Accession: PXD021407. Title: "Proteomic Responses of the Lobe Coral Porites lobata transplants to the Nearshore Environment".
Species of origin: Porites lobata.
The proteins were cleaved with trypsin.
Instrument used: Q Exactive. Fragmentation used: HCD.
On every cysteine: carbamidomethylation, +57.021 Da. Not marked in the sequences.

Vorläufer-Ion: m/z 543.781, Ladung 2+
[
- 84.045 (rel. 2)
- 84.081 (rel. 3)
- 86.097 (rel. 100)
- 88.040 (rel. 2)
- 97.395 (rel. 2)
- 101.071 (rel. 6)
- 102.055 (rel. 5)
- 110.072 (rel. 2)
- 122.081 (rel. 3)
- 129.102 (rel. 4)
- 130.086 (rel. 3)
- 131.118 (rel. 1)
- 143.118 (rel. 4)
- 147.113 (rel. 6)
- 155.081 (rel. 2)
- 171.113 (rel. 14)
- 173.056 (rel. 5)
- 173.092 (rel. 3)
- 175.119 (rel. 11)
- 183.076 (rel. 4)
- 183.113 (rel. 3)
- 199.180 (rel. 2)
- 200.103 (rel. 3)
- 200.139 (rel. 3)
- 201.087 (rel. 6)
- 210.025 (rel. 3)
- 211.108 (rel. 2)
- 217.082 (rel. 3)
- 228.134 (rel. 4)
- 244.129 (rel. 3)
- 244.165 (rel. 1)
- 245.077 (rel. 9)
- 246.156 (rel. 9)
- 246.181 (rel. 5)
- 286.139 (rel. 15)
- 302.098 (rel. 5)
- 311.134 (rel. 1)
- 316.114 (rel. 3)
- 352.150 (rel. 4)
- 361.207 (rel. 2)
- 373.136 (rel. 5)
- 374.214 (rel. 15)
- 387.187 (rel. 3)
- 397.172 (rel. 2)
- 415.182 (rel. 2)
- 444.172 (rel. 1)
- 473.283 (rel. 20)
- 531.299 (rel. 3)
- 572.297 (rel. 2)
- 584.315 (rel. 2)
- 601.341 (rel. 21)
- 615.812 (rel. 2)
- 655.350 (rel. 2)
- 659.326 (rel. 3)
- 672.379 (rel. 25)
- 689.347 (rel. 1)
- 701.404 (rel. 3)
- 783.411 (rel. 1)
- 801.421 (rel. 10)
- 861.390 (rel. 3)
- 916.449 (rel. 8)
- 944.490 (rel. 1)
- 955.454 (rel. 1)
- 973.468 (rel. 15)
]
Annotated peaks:
86.097	imm(L/I)
672.379	y6
601.341	y5
473.283	y4
973.468	y9
286.139	b3
374.214	y3
171.113	b2
175.119	y1
801.421	y7
245.077	internal DE
246.156	y2
916.449	y8
101.071	imm(Q)
201.087	internal EA
373.136	internal GDEA
102.055	imm(E)
302.098	internal GDE
173.056	internal GD
143.118	a2
183.076	internal EA-H2O
228.134	internal QV
217.082	internal DE-CO
200.103	internal AQ
173.092	internal EA-CO
316.114	internal DEA
200.139	internal QV-CO
387.187	a4
584.315	y5-NH3
84.045	imm(E-H2O)
655.350	y6-NH3
415.182	b4
397.172	b4-H2O
88.040	imm(D)
444.172	internal DEAQ
783.411	y7-H2O
955.454	y9-H2O
Peptide candidates:
1) LGDEAQVQAR, 0.99
Modified residues: none
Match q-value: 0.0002
Species: Porites lobata
Neutral mass: 1085.547 Da
Order taken from the database: none